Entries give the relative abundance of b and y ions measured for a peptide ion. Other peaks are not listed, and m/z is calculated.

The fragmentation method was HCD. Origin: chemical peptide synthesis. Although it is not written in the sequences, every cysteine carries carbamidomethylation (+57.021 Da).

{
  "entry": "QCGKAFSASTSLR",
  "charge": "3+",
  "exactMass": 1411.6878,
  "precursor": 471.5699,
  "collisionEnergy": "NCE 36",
  "mzs": [175.1190, 288.2030, 375.2350, 476.2827, 563.3148, 634.3519, 721.3839, 868.4523, 939.4894],
  "intensities": [99, 14, 26, 43, 100, 39, 42, 15, 14],
  "label": ["y1", "y2", "y3", "y4", "y5", "y6", "y7", "y8", "y9"]
}

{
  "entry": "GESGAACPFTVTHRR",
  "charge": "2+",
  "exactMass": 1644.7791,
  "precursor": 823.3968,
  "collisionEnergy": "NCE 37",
  "mzs": [175.1190, 187.0713, 402.1619, 507.2856, 569.3267, 587.3009, 730.3648, 1013.5639],
  "intensities": [100, 34, 22, 9, 9, 13, 43, 26],
  "label": ["y1", "b2", "b5", "y8^2", "y4", "y9^2", "y13^2", "y8"]
}

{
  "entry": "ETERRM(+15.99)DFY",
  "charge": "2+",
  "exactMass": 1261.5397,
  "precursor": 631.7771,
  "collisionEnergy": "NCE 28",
  "mzs": [182.0812, 231.0975, 329.1496, 336.6748, 410.1925, 452.2107, 467.7060, 516.2413, 516.7320, 541.2402, 567.2559, 672.3423, 747.3130],
  "intensities": [7, 1, 3, 2, 2, 24, 100, 1, 1, 10, 16, 2, 1],
  "label": ["y1", "b2", "y2", "b5^2", "b6^2", "y6^2", "b7^2", "b4", "y7^2", "b8^2", "y8^2", "b5", "y5"]
}

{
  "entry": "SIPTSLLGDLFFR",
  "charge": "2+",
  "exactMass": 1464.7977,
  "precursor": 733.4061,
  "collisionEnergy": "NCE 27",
  "mzs": [175.1190, 201.1234, 399.2238, 582.3398, 633.3481, 754.3882, 867.4723, 980.5564, 1067.5884, 1265.6888],
  "intensities": [5, 6, 7, 11, 100, 49, 36, 10, 38, 28],
  "label": ["y1", "b2", "b4", "y4", "y11^2", "y6", "y7", "y8", "y9", "y11"]
}

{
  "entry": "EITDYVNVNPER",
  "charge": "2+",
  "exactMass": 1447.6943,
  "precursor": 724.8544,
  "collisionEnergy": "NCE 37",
  "mzs": [175.1190, 243.1339, 304.1616, 344.1816, 401.2143, 459.2086, 515.2573, 614.3256, 622.2719, 728.3686, 827.4370, 990.5003, 1105.5272, 1206.5750],
  "intensities": [31, 20, 2, 2, 44, 5, 44, 26, 3, 100, 72, 52, 33, 54],
  "label": ["y1", "b2", "y2", "b3", "y3", "b4", "y4", "y5", "b5", "y6", "y7", "y8", "y9", "y10"]
}

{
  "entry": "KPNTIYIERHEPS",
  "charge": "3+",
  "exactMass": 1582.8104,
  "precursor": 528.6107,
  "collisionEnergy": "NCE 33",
  "mzs": [106.0499, 203.1026, 226.1550, 277.6685, 313.1562, 332.1452, 340.1979, 359.2001, 377.6776, 434.2196, 441.2456, 469.2041, 515.7513, 554.3297, 558.3140, 572.2933, 622.8171, 625.3052, 626.8435, 679.8386, 691.3647, 717.3930, 728.3650, 754.3478, 830.4771, 867.4319, 959.5197, 1030.4952, 1115.6207, 1143.5793, 1244.6270, 1358.6699],
  "intensities": [6, 100, 5, 1, 21, 2, 1, 4, 1, 2, 6, 2, 4, 10, 8, 3, 4, 6, 20, 8, 52, 7, 37, 13, 1, 10, 1, 14, 1, 3, 3, 1],
  "label": ["y1", "y2", "b2", "b5^2", "y5^2", "y3", "b3", "b6^2", "y6^2", "y7^2", "b4", "y4", "y8^2", "b5", "b9^2", "y9^2", "y10^2", "y5", "b10^2", "y11^2", "b11^2", "b6", "y12^2", "y6", "b7", "y7", "b8", "y8", "b9", "y9", "y10", "y11"]
}

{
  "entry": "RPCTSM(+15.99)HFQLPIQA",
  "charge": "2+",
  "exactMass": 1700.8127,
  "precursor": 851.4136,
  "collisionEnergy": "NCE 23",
  "mzs": [218.1135, 254.1611, 428.2504, 541.3344, 581.2501, 637.7921, 669.3930, 686.3185, 742.8605, 749.3069, 806.8898, 886.3658, 953.5203, 1033.4342, 1161.4928, 1274.5769, 1484.7137],
  "intensities": [15, 4, 82, 18, 17, 52, 6, 15, 65, 5, 76, 9, 3, 10, 17, 100, 6],
  "label": ["y2", "b2", "y4", "y5", "b9^2", "b10^2", "y6", "b11^2", "b12^2", "b6", "b13^2", "b7", "y8", "b8", "b9", "b10", "b12"]
}

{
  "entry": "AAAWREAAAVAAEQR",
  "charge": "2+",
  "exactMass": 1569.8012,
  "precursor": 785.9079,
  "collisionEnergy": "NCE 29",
  "mzs": [143.0815, 175.1190, 214.1186, 303.1775, 400.1979, 414.2116, 432.2201, 449.7301, 499.2643, 503.2572, 534.7829, 556.2991, 570.3015, 574.2944, 586.3126, 673.3628, 679.3522, 685.3416, 714.8707, 744.3999, 750.3893, 756.3787, 815.4370, 827.4158, 886.4741, 898.4530, 997.5214, 1015.5167, 1068.5585, 1139.5956, 1268.6382, 1396.6968],
  "intensities": [6, 37, 5, 100, 4, 2, 3, 5, 7, 7, 9, 12, 4, 18, 4, 11, 5, 8, 4, 17, 3, 6, 19, 6, 24, 10, 20, 26, 12, 17, 59, 15],
  "label": ["b2", "y1", "b3", "y2", "b4", "b8^2", "y3", "b9^2", "b10^2", "y4", "b11^2", "b5", "b12^2", "y5", "y11^2", "y6", "y12^2", "b6", "y13^2", "y7", "y14^2", "b7", "y8", "b8", "y9", "b9", "b10", "y10", "b11", "b12", "b13", "b14"]
}

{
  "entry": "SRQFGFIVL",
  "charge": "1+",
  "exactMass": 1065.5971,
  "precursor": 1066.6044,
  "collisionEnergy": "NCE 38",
  "mzs": [244.1404, 372.1990, 576.2889, 723.3573, 836.4413, 935.5098],
  "intensities": [100, 25, 20, 39, 17, 26],
  "label": ["b2", "b3", "b5", "b6", "b7", "b8"]
}

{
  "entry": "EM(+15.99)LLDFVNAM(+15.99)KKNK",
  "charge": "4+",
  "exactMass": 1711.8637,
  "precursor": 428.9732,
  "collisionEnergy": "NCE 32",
  "mzs": [147.1128, 261.1557, 277.0853, 332.6942, 368.2127, 389.2507, 390.1693, 425.2342, 474.7684, 503.2534, 517.3456, 548.3026, 605.8161, 618.2803, 662.3581, 664.3810, 735.4182, 849.4611],
  "intensities": [53, 23, 49, 15, 27, 14, 43, 100, 47, 16, 15, 9, 9, 15, 5, 15, 13, 11],
  "label": ["y1", "y2", "b2", "y5^2", "y6^2", "y3", "b3", "y7^2", "y8^2", "b4", "y4", "y9^2", "y10^2", "b5", "y11^2", "y5", "y6", "y7"]
}

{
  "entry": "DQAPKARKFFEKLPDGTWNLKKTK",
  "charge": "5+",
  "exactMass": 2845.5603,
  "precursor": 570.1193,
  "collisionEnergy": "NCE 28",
  "mzs": [147.1128, 244.0928, 248.1605, 315.1299, 429.9067, 467.6014, 482.9333, 504.3504, 520.6279, 538.3166, 553.3139, 591.3212, 595.3275, 595.8300, 602.3367, 644.3564, 700.8984, 723.8962, 780.4383],
  "intensities": [15, 42, 6, 10, 68, 6, 7, 7, 49, 19, 5, 7, 5, 14, 8, 100, 6, 26, 35],
  "label": ["y1", "b2", "y2", "b3", "y11^3", "y12^3", "b12^3", "y4", "b13^3", "y9^2", "y14^3", "b15^3", "b10^2", "y10^2", "y15^3", "y11^2", "y12^2", "b12^2", "b13^2"]
}

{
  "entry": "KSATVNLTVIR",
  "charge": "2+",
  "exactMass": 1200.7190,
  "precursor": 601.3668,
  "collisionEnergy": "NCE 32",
  "mzs": [175.1190, 216.1343, 287.1714, 288.2030, 387.2714, 388.2191, 487.2875, 488.3191, 714.4145, 715.4461, 814.5145, 914.5306, 915.5622, 986.5993, 1027.6146, 1073.6313],
  "intensities": [22, 12, 6, 3, 5, 3, 6, 16, 2, 48, 31, 2, 39, 51, 1, 100],
  "label": ["y1", "b2", "b3", "y2", "y3", "b4", "b5", "y4", "b7", "y6", "y7", "b9", "y8", "y9", "b10", "y10"]
}

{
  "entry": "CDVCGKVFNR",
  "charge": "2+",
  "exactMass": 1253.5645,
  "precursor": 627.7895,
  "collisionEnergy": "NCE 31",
  "mzs": [175.1190, 276.0649, 289.1619, 360.7112, 375.1333, 436.2303, 440.7265, 490.2607, 535.1639, 535.2987, 547.7742, 592.1854, 663.3937, 720.2803, 720.4152, 819.3488, 880.4458, 966.4172, 979.5142, 1094.5411],
  "intensities": [13, 80, 11, 1, 45, 36, 31, 45, 6, 41, 16, 2, 15, 4, 76, 5, 100, 3, 35, 8],
  "label": ["y1", "b2", "y2", "y6^2", "b3", "y3", "y7^2", "y8^2", "b4", "y4", "y9^2", "b5", "y5", "b6", "y6", "b7", "y7", "b8", "y8", "y9"]
}

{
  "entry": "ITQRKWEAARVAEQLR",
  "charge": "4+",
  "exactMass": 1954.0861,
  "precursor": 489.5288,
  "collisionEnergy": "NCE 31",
  "mzs": [175.1190, 215.1390, 250.1530, 288.2030, 314.2005, 407.2401, 414.2352, 416.2616, 436.2591, 443.5739, 470.9370, 471.7776, 486.2722, 499.2987, 507.2962, 513.9512, 538.3058, 545.3042, 556.6374, 571.8174, 580.9921, 594.3321, 614.6746, 616.3413, 627.3937, 664.8571, 715.4097, 728.9046, 770.4232, 813.4730, 834.4525],
  "intensities": [4, 3, 1, 1, 1, 2, 1, 2, 1, 1, 1, 3, 1, 1, 12, 1, 3, 1, 1, 11, 34, 1, 100, 1, 2, 4, 1, 1, 1, 1, 1],
  "label": ["y1", "b2", "b4^2", "y2", "b5^2", "b6^2", "b10^3", "y3", "y7^2", "y11^3", "b12^3", "y8^2", "y12^3", "b4", "y9^2", "b13^3", "y13^3", "y4", "b14^3", "y10^2", "y14^3", "b15^3", "y15^3", "y5", "b5", "y11^2", "y6", "y12^2", "b13^2", "b6", "b14^2"]
}